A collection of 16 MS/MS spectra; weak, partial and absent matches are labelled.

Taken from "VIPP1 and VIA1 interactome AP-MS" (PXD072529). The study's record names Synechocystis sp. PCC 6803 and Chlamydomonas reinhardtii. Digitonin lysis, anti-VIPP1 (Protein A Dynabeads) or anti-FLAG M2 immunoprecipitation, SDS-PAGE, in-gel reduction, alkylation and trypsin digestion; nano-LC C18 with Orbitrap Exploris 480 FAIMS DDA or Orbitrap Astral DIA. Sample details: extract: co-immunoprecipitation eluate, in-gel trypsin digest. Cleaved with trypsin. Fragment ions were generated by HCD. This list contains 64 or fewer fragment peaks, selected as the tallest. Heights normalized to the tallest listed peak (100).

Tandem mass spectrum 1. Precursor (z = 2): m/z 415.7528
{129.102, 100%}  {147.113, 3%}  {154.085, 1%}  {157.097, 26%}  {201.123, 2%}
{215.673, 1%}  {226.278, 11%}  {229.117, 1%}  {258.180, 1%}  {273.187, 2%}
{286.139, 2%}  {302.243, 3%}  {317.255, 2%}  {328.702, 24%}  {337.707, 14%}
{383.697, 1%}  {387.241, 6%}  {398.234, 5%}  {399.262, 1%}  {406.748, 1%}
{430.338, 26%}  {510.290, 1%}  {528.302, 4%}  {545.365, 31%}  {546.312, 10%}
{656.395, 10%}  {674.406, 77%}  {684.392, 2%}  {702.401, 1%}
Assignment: unidentified

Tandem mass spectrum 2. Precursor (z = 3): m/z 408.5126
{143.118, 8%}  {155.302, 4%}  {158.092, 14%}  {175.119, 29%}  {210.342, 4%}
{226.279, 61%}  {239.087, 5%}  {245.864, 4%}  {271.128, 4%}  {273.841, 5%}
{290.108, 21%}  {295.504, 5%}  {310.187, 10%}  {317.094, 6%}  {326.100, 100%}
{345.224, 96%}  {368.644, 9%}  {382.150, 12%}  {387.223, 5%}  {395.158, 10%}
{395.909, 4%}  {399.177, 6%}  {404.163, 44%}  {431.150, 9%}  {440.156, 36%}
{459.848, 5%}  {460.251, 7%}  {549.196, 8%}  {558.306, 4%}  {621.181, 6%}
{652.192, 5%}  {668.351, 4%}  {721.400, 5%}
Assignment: not identified

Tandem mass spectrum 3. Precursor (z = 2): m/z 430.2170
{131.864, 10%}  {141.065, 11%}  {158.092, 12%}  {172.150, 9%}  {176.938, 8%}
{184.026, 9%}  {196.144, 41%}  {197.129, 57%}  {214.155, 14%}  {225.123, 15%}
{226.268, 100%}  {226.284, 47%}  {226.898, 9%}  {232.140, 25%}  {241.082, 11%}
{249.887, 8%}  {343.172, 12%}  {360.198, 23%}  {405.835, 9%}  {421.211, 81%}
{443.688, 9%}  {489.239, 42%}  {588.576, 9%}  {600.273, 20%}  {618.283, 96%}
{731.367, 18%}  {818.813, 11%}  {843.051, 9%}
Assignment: QLEEQGR
Confidence: 98%
Molecular formula: C34H58N12O14
Calculated monoisotopic mass: 858.4195 Da
Mass error: -0.1 ppm
Share of listed intensity explained: 49%
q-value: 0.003
Fragment matches: 232.140 = y2; 360.198 = y3; 489.239 = y4; 618.283 = y5; 731.367 = y6; 158.092 = y1-17; 343.172 = y3-17; 600.273 = y5-18; 225.123 = b2-17; 214.155 = a2; 421.211 = parent-18^2

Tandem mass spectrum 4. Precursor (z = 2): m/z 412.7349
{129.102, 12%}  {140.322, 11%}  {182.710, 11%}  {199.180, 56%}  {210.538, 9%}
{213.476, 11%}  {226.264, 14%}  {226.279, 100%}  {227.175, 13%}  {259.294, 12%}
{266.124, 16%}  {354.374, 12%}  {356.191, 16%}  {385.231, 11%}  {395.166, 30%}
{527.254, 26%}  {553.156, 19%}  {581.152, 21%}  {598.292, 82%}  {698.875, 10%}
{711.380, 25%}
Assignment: LLAGHEGK
Confidence: 75%
Fragment matches: 527.254 = y5; 598.292 = y6; 711.380 = y7; 356.191 = y7^2; 227.175 = b2; 129.102 = y1-18; 199.180 = a2; 266.124 = int. AGH; 395.166 = int. AGHE

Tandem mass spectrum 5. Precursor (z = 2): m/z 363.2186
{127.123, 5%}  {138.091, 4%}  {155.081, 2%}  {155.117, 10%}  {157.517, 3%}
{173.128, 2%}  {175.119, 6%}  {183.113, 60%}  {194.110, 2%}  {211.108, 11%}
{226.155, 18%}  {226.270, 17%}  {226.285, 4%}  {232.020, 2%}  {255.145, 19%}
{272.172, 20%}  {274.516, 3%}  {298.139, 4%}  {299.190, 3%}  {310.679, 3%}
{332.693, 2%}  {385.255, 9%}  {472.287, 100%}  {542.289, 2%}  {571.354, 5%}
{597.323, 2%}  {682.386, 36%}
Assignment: unassigned

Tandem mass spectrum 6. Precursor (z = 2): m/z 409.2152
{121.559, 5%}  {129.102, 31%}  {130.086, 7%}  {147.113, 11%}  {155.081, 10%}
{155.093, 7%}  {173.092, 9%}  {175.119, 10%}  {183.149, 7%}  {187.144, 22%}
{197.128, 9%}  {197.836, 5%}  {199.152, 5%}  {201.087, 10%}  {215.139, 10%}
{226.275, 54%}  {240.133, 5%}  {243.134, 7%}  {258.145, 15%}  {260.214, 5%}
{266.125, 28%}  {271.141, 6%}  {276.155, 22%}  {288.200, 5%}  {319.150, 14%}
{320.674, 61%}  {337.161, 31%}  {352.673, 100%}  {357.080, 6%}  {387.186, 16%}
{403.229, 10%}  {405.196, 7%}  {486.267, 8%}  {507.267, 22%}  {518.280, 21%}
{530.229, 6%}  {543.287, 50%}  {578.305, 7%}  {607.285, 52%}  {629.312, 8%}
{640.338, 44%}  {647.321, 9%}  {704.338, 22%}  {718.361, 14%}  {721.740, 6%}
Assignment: unknown

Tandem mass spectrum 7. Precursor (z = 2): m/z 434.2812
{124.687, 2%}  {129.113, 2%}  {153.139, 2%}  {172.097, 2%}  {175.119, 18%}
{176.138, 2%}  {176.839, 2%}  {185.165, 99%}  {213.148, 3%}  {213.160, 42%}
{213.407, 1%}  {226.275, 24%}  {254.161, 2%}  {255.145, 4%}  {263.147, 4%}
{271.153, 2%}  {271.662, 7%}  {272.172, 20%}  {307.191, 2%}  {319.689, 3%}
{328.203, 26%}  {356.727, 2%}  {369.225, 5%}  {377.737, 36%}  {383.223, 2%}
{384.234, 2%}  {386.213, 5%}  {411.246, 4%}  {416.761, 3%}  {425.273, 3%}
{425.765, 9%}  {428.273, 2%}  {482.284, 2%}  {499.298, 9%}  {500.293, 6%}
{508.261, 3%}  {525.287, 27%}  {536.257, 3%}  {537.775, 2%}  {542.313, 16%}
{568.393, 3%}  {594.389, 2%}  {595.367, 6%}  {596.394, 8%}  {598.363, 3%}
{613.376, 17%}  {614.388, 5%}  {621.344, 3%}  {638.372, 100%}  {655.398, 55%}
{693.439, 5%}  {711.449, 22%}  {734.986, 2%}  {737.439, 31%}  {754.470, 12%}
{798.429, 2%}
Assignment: LVLNRPR
Confidence: 95%
Molecular formula: C38H70N14O9
Calculated monoisotopic mass: 866.5450 Da
Mass error: +3.3 ppm
Share of listed intensity explained: 80%
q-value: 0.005
Fragment matches: 175.119 = y1; 272.172 = y2; 428.273 = y3; 542.313 = y4; 271.662 = y4^2; 655.398 = y5; 328.203 = y5^2; 754.470 = y6; 377.737 = y6^2; 213.160 = b2; 596.394 = b5; 693.439 = b6; 254.161 = y2-18; 255.145 = y2-17; 411.246 = y3-17; 525.287 = y4-17; 263.147 = y4-17^2; 638.372 = y5-17; 319.689 = y5-17^2; 737.439 = y6-17; 369.225 = y6-17^2; 185.165 = a2; 568.393 = a5; 425.273 = parent-18^2; 425.765 = parent-17^2; 271.153 = int. NR; 384.234 = int. LNR; 129.113 = immonium R

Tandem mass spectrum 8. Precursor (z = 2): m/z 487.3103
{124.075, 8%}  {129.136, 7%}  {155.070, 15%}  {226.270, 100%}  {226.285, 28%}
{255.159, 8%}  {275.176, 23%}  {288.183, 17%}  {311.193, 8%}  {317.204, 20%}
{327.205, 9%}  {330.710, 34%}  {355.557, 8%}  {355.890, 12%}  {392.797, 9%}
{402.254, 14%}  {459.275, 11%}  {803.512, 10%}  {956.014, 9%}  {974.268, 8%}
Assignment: not identified

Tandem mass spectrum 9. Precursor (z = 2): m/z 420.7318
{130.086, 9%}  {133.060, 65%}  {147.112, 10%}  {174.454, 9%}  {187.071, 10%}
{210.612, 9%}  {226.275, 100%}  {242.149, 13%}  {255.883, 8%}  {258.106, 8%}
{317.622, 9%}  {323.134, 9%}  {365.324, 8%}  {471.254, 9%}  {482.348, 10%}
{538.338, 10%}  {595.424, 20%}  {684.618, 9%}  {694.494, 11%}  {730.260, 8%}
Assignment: unassigned

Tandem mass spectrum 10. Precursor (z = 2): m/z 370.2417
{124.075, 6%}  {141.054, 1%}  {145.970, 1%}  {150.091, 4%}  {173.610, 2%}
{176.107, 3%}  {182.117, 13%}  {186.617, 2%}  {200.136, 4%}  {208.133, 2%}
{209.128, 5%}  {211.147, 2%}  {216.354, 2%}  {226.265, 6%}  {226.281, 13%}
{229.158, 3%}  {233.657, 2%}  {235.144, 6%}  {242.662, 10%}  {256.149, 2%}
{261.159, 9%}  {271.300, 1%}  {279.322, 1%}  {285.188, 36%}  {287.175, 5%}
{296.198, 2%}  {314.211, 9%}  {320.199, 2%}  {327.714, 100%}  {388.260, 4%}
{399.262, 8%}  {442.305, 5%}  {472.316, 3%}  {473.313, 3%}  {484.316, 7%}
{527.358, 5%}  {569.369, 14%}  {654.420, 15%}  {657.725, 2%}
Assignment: not identified

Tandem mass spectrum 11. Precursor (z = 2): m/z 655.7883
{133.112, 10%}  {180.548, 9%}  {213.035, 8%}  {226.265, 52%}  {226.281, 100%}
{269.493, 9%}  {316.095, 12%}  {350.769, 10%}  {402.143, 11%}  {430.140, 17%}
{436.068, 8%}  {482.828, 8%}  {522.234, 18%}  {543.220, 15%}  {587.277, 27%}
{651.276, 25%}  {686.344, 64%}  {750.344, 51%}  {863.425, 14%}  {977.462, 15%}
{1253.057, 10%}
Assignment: no reliable match

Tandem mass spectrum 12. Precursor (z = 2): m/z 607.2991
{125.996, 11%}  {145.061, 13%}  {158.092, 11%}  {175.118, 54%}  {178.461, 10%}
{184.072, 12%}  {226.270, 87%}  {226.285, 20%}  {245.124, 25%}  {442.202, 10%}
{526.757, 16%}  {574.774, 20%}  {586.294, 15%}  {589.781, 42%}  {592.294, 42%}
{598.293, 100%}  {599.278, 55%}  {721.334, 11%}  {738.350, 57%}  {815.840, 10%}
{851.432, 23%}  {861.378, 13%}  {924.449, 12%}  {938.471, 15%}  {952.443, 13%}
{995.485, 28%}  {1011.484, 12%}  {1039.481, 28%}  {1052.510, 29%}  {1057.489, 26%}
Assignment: no confident match

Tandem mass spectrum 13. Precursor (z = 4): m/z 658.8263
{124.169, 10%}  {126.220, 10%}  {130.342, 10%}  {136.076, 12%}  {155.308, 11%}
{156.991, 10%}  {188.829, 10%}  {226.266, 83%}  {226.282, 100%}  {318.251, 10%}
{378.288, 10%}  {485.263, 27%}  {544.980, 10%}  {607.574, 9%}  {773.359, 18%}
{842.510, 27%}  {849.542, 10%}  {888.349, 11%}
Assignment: no reliable match

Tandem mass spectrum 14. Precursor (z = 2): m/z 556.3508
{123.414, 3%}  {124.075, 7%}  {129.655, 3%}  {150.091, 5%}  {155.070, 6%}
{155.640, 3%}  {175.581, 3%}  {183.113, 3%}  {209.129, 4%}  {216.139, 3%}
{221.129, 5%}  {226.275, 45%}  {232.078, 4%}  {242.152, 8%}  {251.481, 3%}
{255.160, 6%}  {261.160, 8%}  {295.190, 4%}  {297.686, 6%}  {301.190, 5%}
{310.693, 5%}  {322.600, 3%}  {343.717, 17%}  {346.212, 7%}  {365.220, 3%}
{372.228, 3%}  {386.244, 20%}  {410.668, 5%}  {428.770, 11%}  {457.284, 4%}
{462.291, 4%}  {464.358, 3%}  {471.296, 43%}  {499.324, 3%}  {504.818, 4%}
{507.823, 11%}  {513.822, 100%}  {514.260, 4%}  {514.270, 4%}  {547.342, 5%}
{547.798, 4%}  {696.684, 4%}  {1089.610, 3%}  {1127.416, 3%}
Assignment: not identified

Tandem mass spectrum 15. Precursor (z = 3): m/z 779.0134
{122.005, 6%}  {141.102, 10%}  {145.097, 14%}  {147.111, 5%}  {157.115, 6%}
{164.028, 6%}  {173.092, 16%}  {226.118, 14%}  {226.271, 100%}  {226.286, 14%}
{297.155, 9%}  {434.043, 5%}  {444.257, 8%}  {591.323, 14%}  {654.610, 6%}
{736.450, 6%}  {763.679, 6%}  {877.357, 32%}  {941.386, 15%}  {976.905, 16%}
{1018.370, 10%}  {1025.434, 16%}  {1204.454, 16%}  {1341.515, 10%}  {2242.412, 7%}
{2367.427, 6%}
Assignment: unassigned

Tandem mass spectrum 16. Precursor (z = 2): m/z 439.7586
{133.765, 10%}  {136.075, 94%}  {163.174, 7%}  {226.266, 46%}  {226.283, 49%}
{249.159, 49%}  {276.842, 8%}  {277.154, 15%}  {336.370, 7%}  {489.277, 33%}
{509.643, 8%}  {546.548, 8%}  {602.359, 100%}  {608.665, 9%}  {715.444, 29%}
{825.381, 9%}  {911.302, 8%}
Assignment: YLLSNLR
Confidence: 80%
Fragment matches: 489.277 = y4; 602.359 = y5; 715.444 = y6; 277.154 = b2; 249.159 = a2; 136.075 = immonium Y